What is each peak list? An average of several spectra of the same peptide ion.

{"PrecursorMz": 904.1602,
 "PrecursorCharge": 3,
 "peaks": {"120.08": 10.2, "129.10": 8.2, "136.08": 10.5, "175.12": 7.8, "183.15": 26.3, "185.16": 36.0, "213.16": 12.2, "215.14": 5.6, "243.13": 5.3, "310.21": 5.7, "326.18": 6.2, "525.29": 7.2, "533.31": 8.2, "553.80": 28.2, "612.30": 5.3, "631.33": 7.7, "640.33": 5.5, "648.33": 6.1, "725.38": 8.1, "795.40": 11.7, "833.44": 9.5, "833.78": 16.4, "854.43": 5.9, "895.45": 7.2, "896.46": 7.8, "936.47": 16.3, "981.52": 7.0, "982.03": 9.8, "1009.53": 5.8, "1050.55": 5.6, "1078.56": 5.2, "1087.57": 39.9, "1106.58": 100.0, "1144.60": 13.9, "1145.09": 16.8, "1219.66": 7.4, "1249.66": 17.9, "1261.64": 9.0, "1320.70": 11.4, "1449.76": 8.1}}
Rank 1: VIPLNPDGTLQLETLPTLFDEKTR - almost certain
Molecular formula: C122H200N30O39 | Calculated mass: 2709.4589 Da | Intensity explained: 69% | Bond coverage: 12 of 23 | Source protein: Cysteine desulfurase (sufS, P77444) | Residues the ladder does not order: V1-I2, L4-N5, P6-L12, T17-L18, E21-T23
Fragment assignments: 175.12 y1; 533.31 y4; 648.33 y5; 795.40 y6; 1009.53 y8; 1106.58 y9; 553.80 y9++; 1219.66 y10; 1320.70 y11; 1449.76 y12; 725.38 y12++; 1087.57 y19++; 1249.66 y22++; 833.44 y22+++; 213.16 b2; 310.21 b3; 1078.56 y19-H2O++; 185.16 a2; 215.14 internal-TL; 243.13 internal-LE; 612.30 internal-PDGTLQ; 120.08 imm F; 833.78 y22+++ isotope

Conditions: The material is from Escherichia coli. Fragment ions were generated by HCD.